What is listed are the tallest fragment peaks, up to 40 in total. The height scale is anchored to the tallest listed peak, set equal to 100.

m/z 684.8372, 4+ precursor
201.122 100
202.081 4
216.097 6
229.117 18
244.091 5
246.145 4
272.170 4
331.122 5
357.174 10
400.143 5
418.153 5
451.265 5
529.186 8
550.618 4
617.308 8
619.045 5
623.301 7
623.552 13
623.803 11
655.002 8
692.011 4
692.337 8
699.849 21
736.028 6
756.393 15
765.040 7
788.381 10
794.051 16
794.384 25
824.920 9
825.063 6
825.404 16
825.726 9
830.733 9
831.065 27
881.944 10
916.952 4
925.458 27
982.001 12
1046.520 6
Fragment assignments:
m/z 201.122: a2
m/z 202.081: int. SN
m/z 216.097: int. QS
m/z 229.117: b2
m/z 244.091: int. NE
m/z 331.122: int. SNE
m/z 357.174: b3
m/z 418.153: int. SSNE
m/z 451.265: y3
m/z 617.308: y15+++
m/z 655.002: y16+++
m/z 699.849: y11++
m/z 736.028: y18+++
m/z 756.393: y12++
m/z 765.040: y19+++
m/z 794.051: y20+++
m/z 794.384: y20+++ M+1
m/z 824.920: y13++
m/z 881.944: y14++
m/z 916.952: y15-NH3++
m/z 925.458: y15++
m/z 982.001: y16++
m/z 1046.520: y17++
Rank 1: DLQSSNELSNHLSGLFREEELYR, high, 99%
Mods: none
Chemical formula: C117H182N34O42
Precursor error: +1.7 ppm
Share of listed intensity explained: 69%
Bond coverage: 12 of 22
Protein: Glucose-6-phosphate 1-dehydrogenase (TRIADDRAFT_24087, B3RUQ3)
Location: 138-160
Observed mass: 2735.320 Da
Order not fixed by the main ion series: D1-L2, S13-E20, L21-R23

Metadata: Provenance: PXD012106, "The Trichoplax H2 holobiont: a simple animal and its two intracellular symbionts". The biological source of the sample is Trichoplax sp. H2. Sample conditions: material: whole animals. The digestion used trypsin. The mass spectrometer used was Q Exactive, with HCD as the fragmentation method.